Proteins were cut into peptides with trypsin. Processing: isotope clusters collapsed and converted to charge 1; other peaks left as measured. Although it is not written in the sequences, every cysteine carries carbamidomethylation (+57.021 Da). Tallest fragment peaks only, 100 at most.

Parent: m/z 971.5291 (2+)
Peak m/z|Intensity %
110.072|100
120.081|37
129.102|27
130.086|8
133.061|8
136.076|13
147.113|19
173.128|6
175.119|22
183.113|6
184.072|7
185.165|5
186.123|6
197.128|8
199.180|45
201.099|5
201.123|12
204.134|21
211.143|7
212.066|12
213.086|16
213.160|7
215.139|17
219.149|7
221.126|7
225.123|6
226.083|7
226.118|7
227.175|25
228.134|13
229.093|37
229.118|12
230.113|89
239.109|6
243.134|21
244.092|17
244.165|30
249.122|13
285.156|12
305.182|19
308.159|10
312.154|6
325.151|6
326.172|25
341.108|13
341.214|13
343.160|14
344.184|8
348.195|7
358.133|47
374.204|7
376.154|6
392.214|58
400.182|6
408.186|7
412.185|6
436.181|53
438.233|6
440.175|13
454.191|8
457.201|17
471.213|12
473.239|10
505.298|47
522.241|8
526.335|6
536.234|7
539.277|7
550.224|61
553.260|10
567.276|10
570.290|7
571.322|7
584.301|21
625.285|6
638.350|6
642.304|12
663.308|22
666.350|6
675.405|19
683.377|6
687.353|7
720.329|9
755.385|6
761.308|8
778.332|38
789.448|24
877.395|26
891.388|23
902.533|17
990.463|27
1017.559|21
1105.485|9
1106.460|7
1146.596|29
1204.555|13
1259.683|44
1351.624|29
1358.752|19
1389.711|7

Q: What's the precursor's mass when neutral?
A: 1941.044 Da, which is the difference m/z − 1.00728 multiplied by 2.

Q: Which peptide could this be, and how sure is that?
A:
- LINNEVLEDINGIISTGK [almost certain]

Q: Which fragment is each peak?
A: y1-H2O = 129.102 | y1-NH3 = 130.086 | y1 = 147.113 | y2-H2O = 186.123 | a2 = 199.180 | y2 = 204.134 | b2 = 227.175 | int. ING = 285.156 | y3 = 305.182 | int. NEV-H2O = 325.151 | b3 = 341.214 | int. NEV = 343.160 | int. NNE = 358.133 | y4-H2O = 374.204 | y4 = 392.214 | int. DING = 400.182 | b4-NH3 = 438.233 | int. NNEV = 457.201 | y5 = 505.298 | b5-NH3 = 567.276 | b5 = 584.301 | b6-NH3 = 666.350 | y7 = 675.405 | b6 = 683.377 | y8 = 789.448 | y9 = 902.533 | y10 = 1017.559 | y11 = 1146.596 | y12 = 1259.683 | y13 = 1358.752

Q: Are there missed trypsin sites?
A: No missed sites.

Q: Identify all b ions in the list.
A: b2, b3, b5 and b6.

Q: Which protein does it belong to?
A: Serine/threonine-protein kinase RIO3 (SFRICE_029781, A0A2H1WAA3, Spodoptera frugiperda), residues 244 to 261 (shared; other genes: 1).